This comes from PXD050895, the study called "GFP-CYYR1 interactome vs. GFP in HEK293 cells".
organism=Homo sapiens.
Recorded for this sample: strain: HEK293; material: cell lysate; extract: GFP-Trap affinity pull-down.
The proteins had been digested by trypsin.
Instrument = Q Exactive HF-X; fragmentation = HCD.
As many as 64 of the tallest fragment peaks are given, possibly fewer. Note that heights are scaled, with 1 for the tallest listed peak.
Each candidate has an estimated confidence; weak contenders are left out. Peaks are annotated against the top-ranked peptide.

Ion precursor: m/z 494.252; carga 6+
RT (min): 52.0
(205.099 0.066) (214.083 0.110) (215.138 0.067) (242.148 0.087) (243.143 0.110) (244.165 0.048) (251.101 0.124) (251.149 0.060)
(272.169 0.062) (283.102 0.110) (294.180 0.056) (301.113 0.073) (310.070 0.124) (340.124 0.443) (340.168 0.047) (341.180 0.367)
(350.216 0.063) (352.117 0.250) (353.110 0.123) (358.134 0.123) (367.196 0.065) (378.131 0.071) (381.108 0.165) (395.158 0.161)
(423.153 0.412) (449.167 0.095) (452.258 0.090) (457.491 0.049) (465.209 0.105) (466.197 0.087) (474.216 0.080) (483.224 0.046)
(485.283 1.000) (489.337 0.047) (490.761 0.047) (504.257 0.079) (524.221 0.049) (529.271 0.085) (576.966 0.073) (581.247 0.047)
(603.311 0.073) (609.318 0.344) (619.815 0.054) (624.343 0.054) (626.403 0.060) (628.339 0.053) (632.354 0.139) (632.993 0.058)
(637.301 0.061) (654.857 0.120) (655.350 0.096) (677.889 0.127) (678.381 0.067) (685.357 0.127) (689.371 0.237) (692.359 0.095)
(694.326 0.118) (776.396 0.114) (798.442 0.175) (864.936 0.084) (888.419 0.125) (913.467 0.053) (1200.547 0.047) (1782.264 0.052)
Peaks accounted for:
489.337 → y4
626.403 → y5 +H
864.936 → y14++
576.966 → y14+++
913.467 → y15++ +P
609.318 → y15+++
632.993 → y16+++ +A
524.221 → b6
637.301 → b7 +L
694.326 → b8 +G
483.224 → b11++ +PSS
474.216 → b11-H2O++
Best hit: GGHSGQLGPSSVAPSFRPEDELEHLTKK
Estimated probability: 0.90
Mods: none | Share of listed intensity explained: 14% | Backbone bonds with an ion: 9 of 27 | Protein's organism: Homo sapiens | Measured neutral mass: 2959.468 Da | Residues the ladder does not order: G1-Q6, P9-S11, S15-E23, L25-K28